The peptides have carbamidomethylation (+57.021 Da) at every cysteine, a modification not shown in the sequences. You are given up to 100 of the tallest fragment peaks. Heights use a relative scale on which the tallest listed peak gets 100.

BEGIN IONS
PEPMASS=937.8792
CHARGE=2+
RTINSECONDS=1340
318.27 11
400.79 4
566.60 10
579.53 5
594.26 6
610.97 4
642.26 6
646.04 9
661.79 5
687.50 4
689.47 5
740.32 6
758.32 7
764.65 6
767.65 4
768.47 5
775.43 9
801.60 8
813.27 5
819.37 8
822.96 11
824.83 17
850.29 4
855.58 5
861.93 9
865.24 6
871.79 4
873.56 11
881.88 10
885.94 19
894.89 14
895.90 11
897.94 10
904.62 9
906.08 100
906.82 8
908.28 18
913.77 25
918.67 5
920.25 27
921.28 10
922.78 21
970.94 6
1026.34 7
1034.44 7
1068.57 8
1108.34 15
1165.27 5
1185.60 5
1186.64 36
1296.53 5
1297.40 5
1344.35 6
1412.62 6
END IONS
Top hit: SCREGVCGSDGMNM[Oxidation]NGK, probability 0.90; SCREGVCGSDGM[Oxidation]NMNGK, probability 0.10
The peaks do not settle the modification site.
Modifications: oxidation on M14
Molecular formula: C68H115N25O29S4
Calculated mass: 1873.7175 Da
Backbone bonds with an ion: 7 of 16
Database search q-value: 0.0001
Neutral mass: 1873.744 Da
Labelled peaks (first sequence):
318.27,y3+
1026.34,y10+
1186.64,y11+
689.47,b6+
906.08,b8+
1108.34,b10+
1165.27,b11+
1296.53,b12+
865.24,y8-NH3+
1297.40,b12+ isotope

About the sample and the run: Label-free quantitative proteomics of the free-living diazotroph Azotobacter chroococcum grown under nitrogen-fixing (diazotrophic) and/or phosphorus-mobilizing conditions. Cells were sampled at matched growth and consumption rates to compare proteome changes between conditions. The dataset was later reanalysed to test how statistical methods affect functional enrichment. Cells washed in phosphate buffer, sonicated, proteins precipitated with 2D Clean-Up kit, resuspended in urea buffer; label-free LC-MS/MS on Orbitrap Fusion. Sample details: organism: Azotobacter chroococcum; strain: NCIMB 8003; material: cells. Protease: trypsin. Instrument = Orbitrap Fusion; fragmentation = CID. Expect fragment mass errors of up to 0.5 m/z.